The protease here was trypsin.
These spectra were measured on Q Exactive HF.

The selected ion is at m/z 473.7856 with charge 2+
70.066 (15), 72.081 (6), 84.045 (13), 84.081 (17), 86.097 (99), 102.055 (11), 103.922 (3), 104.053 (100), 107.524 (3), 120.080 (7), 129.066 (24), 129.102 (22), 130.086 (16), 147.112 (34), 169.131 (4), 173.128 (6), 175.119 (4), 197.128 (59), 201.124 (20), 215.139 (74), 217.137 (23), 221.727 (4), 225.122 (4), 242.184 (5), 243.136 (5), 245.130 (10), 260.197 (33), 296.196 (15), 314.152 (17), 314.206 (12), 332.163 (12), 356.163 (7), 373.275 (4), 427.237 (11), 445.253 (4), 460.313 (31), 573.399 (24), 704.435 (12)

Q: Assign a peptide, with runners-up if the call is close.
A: EIMLSLLK (99%)

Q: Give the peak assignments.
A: 84.045: immonium E-H2O | 84.081: immonium K-NH3 | 86.097: immonium L/I | 102.055: a1 | 104.053: immonium M | 129.102: y1-H2O | 130.086: y1-NH3 | 147.112: y1 | 173.128: internal LS-CO | 201.124: internal LS | 215.139: a2 | 217.137: internal IM-CO | 225.122: b2-H2O | 242.184: y2-H2O | 243.136: b2 | 245.130: internal IM | 260.197: y2 | 296.196: internal LSL-H2O | 314.152: internal MLS-H2O | 314.206: internal LSL | 332.163: internal MLS | 356.163: b3-H2O | 373.275: y3 | 460.313: y4 | 573.399: y5 | 704.435: y6

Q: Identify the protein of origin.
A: Pyruvate dehydrogenase E1 component (RSA3_13260, A0A147F5E6, Microbacterium testaceum), residues 42 to 49 (shared; other genes: 5).

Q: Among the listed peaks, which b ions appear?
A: b2.